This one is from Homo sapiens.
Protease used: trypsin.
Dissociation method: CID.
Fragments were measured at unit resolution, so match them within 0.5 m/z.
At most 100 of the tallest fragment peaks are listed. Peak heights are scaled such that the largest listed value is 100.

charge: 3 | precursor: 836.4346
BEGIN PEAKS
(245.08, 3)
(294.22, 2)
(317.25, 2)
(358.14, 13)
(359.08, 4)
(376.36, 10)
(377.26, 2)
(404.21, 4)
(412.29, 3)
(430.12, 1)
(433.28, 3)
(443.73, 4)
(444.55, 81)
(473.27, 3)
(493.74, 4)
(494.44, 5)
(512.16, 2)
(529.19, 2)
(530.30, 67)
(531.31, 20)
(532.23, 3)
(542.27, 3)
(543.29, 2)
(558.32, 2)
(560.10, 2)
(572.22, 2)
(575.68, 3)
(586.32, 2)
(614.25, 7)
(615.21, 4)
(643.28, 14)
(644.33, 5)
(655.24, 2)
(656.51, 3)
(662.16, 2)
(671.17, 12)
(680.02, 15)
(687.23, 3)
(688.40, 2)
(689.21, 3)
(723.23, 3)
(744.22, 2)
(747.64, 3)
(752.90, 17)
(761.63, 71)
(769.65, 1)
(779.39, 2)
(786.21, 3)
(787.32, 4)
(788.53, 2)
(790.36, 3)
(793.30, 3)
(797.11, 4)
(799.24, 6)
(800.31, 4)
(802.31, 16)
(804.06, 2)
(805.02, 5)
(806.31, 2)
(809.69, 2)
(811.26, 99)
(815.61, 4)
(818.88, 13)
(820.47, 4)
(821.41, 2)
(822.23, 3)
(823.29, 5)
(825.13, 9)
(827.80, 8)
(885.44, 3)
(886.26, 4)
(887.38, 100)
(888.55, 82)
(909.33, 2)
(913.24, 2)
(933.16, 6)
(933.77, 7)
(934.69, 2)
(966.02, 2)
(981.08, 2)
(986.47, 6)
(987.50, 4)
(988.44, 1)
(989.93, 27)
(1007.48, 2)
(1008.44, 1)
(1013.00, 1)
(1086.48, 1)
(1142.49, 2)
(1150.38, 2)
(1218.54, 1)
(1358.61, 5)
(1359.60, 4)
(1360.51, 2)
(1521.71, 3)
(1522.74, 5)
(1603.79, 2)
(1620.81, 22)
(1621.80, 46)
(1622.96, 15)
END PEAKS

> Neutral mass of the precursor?
Using (m/z − 1.00728) × 3, the mass is 2506.282 Da.

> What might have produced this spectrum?
[+229.1629]-SSPLGQNDNSEYVPM[+15.9949]LPGK[+229.1629]
Confidence in the match: confident

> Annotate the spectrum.
y1 at 376.36, y2 at 433.28, y3 at 530.30, y4 at 643.28, y5 at 790.36, y6 at 887.38, y6^2 at 444.55, y7 at 986.47, y7^2 at 493.74, b2 at 404.21, b4 at 614.25, b5 at 671.17, b6 at 799.24, b9 at 1142.49, b11 at 1358.61, b11^2 at 680.02, b12 at 1521.71, b12^2 at 761.63, b13 at 1620.81, b13^2 at 811.26, b16^2 at 989.93, y1-H2O at 358.14, a3 at 473.27, b13-H2O^2 or b13-NH3^2 at 802.31, y1-H2O iso1 at 359.08, y1 iso1 at 377.26, y3 iso1 at 531.31, y4 iso1 at 644.33, b6 iso1 at 800.31, y7 iso1 at 987.50, b11 iso1 at 1359.60

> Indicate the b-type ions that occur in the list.
b2, b4, b5, b6, b9, b11, b12, b13 and b16.

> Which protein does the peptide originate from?
Insulin receptor substrate 4 (IRS4, O14654), residues 817 to 835.